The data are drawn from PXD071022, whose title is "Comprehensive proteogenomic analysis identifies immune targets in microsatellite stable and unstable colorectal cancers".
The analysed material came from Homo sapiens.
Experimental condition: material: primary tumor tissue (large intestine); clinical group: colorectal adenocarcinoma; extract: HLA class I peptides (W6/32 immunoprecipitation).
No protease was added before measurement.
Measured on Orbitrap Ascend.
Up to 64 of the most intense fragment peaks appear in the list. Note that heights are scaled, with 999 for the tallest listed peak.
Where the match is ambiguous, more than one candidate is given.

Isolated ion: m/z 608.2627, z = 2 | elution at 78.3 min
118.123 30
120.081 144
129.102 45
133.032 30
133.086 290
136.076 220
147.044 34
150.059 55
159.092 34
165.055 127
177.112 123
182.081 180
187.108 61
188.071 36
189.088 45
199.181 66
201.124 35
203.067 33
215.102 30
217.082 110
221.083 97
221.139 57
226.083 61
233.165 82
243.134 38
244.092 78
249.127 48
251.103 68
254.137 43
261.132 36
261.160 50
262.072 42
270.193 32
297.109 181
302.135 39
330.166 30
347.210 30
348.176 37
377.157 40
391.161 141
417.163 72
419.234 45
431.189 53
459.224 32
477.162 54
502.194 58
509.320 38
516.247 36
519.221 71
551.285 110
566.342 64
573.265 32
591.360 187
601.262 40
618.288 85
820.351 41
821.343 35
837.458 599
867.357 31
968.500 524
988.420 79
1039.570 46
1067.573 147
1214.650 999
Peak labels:
  120.081 imm(F)
  136.076 imm(Y)
  182.081 y1
  226.083 b2-H2O
  244.092 b2
  297.109 y2
  302.135 internal VSD
  391.161 b3
  417.163 internal SDVD
  502.194 b5-NH3
  519.221 b5
  601.262 b6-NH3
  618.288 b6
  820.351 b8
Best match: NEFAGVSDVDY, almost certain
Mods: none
Error: +1.4 ppm
Matched intensity: 22%
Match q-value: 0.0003
Precursor neutral mass: 1214.511 Da